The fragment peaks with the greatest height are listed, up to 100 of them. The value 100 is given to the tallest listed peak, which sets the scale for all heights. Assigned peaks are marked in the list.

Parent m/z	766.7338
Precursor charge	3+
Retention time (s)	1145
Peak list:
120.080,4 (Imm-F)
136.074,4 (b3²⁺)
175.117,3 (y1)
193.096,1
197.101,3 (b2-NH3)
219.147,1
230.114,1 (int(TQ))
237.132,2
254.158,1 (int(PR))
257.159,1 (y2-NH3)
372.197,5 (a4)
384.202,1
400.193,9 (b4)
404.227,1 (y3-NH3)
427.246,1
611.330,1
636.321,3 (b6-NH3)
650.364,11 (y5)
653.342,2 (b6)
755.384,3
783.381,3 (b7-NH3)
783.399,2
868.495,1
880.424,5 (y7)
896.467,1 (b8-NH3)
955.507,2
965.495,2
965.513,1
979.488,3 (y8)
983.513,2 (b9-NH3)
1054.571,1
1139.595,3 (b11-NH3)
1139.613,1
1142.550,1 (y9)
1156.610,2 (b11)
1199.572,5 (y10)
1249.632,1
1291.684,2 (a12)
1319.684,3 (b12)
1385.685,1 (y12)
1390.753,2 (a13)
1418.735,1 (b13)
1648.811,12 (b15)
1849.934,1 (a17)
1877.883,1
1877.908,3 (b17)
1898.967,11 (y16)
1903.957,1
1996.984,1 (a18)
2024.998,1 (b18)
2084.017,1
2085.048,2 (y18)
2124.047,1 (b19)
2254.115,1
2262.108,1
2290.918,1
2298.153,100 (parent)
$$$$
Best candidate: GRGEPRFISVGYVDDTQFVR
Probability: 99%
PTMs: none
Monoisotopic mass: 2297.1553 Da
Precursor error: +10.6 ppm
Explained intensity: 88%
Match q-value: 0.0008

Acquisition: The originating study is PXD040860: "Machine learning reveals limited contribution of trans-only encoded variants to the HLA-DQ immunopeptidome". Organism of origin: Homo sapiens. Conditions of this sample: run type: fraction series; strain: IHW09061; material: HLA-homozygous B lymphoblastoid cells; medium: RPMI with 15% fetal bovine serum and sodium pyruvate; extract: HLA-DQ-bound peptides (SPVL3 antibody affinity eluate); fraction: RP-HPLC fraction 22. Protease: none. Mass spectrometer: TripleTOF 5600.